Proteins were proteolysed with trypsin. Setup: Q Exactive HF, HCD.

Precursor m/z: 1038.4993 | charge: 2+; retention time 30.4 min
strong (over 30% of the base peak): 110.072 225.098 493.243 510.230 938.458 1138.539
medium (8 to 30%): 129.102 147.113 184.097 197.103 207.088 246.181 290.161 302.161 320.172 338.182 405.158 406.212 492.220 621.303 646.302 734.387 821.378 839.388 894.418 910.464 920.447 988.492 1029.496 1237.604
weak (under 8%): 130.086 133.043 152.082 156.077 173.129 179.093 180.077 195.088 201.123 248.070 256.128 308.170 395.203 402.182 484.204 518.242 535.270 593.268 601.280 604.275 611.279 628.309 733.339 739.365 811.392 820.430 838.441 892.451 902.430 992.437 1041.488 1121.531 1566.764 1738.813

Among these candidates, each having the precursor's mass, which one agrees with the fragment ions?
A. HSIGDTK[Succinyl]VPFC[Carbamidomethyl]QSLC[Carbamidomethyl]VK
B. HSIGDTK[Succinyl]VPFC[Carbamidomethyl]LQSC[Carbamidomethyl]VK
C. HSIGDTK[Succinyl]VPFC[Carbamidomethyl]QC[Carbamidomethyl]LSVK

B, peptide HSIGDTK[Succinyl]VPFC[Carbamidomethyl]LQSC[Carbamidomethyl]VK. Per candidate, the matched b and y ions number 17 for A, 19 for B and 16 for C.

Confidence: 90%
Assigned peaks: 110.072 (imm. H), 129.102 (y1-18), 130.086 (y1-17), 133.043 (imm. C(cam)), 147.113 (y1), 173.129 (internal-SI-28), 197.103 (a2), 201.123 (internal-SI), 207.088 (b2-18), 225.098 (b2), 246.181 (y2), 248.070 (internal-SC[Carbamidomethyl]), 320.172 (b3-18), 338.182 (b3), 395.203 (b4), 402.182 (internal-C[Carbamidomethyl]LQ), 405.158 (internal-PFC[Carbamidomethyl]), 406.212 (y3), 492.220 (b5-18), 493.243 (y4), 510.230 (b5), 518.242 (internal-PFC[Carbamidomethyl]L), 593.268 (b6-18), 604.275 (y5-17), 611.279 (b6), 621.303 (y5), 646.302 (internal-PFC[Carbamidomethyl]LQ), 734.387 (y6), 811.392 (a7), 821.378 (b7-18), 839.388 (b7), 894.418 (y7), 910.464 (a8), 920.447 (b8-18), 938.458 (b8), 1029.496 (precursor-18^2), 1041.488 (y8), 1138.539 (y9), 1237.604 (y10), 1566.764 (y12), 1738.813 (y14)